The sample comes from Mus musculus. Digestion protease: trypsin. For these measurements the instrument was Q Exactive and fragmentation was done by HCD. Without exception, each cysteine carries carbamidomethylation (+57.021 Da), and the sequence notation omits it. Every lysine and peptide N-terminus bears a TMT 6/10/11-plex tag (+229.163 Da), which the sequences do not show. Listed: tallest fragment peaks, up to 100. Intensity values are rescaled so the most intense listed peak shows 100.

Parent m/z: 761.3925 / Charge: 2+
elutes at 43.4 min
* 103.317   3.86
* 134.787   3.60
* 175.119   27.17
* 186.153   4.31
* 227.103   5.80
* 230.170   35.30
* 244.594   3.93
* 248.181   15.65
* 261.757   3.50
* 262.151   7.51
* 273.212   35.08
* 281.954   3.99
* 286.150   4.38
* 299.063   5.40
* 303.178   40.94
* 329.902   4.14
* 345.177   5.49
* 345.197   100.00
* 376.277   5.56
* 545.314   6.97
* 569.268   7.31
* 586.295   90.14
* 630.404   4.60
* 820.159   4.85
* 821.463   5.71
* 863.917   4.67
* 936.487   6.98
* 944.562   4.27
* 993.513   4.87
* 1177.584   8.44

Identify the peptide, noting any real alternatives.
N[+0.9840]LSIYDGPEQR
P(correct): 0.99

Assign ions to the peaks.
  175.119 y1
  227.103 internal PE
  230.170 cleaved tag
  286.150 y2-NH3
  303.178 y2
  345.197 b1
  545.314 b3
  569.268 y5-NH3
  586.295 y5
  821.463 b5
  936.487 b6
  993.513 b7
  1177.584 y10

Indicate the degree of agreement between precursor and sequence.
Since the calculated m/z is 761.3910, the error works out to +2.0 ppm.

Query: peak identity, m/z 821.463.
What appears at m/z 821.463 is b5, namely the first 5 residues (NLSIY), charge 1+.

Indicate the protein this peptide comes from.
Electron transfer flavoprotein-ubiquinone oxidoreductase, mitochondrial (Etfdh, Q921G7), residues 548 to 558.

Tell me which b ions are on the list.
b1, b3, b5, b6 and b7.